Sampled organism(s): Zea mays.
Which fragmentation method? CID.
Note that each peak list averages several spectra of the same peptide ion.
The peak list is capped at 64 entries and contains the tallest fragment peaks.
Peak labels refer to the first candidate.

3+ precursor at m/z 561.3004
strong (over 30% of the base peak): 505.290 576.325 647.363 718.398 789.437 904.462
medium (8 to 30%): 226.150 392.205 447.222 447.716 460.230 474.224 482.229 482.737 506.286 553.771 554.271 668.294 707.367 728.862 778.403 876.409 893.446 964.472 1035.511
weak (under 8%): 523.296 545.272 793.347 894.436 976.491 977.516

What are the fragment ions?
b2 (226.150), y4 (392.205), b9++ (447.222), b9++ 13C (447.716), b10-NH3++ (474.224), internal PAQAN (482.229), b10++ (482.737), y5 (505.290), y5 13C (506.286), y12++ (545.272), b12++ (553.771), b12++ 13C (554.271), y6 (576.325), y7 (647.363), b7 (707.367), y8 (718.398), y16++ (728.862), b8 (778.403), y9 (789.437), b9-NH3 (876.409), b9 (893.446), b9 13C (894.436), y10 (904.462), b10 (964.472), b11 (1035.511)

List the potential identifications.
PKPAQANADAAAAISASK, 0.99

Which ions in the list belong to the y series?
y4, y5, y6, y7, y8, y9, y10, y12 and y16.